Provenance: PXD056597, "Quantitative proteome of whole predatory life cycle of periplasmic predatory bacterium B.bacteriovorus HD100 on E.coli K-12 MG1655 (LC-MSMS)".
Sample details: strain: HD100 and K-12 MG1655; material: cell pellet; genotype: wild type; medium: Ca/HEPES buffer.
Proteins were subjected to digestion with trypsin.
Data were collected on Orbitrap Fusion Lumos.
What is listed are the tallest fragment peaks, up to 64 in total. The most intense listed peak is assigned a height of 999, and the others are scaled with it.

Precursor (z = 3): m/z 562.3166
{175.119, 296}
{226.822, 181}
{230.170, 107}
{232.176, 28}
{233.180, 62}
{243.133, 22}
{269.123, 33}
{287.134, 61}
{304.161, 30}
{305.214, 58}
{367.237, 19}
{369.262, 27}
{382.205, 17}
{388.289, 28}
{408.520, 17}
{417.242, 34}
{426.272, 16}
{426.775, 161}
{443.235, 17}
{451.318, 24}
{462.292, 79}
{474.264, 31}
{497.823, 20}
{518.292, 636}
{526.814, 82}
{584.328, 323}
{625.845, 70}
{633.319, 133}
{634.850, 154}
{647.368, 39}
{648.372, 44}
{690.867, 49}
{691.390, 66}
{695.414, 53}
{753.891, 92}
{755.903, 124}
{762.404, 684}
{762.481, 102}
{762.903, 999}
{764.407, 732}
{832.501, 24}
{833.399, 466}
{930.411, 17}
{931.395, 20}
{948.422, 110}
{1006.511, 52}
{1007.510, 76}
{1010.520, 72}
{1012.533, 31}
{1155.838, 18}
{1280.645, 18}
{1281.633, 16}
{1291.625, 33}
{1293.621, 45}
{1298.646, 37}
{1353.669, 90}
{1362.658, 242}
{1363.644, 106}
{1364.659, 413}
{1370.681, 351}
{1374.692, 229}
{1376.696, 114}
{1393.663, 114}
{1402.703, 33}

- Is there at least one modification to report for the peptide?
  The answer is yes: a TMTpro tag on the N-terminus and a TMTpro tag on K1.

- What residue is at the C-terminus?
  Residue: arginine (R).

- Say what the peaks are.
  175.119: y1 +R | 304.161: y2 +E | 417.242: y3 +L | 518.292: y4 +T | 633.319: y5 +D | 833.399: y7 +AE | 948.422: y8 +D | 369.262: b1 2+ +[TMTpro]-K[TMTpro] | 426.775: b2 2+ +D | 462.292: b3 2+ +A | 526.814: b4 2+ +E | 584.328: b5 2+ +D | 634.850: b6 2+ +T | 691.390: b7 2+ +L | 287.134: y2-NH3 | 930.411: y8-H2O | 931.395: y8-NH3 | 625.845: b6-H2O 2+ | 305.214: tag ion

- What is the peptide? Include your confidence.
  [TMTpro]-K[TMTpro]DAEDTLER
ID confidence: high, 99%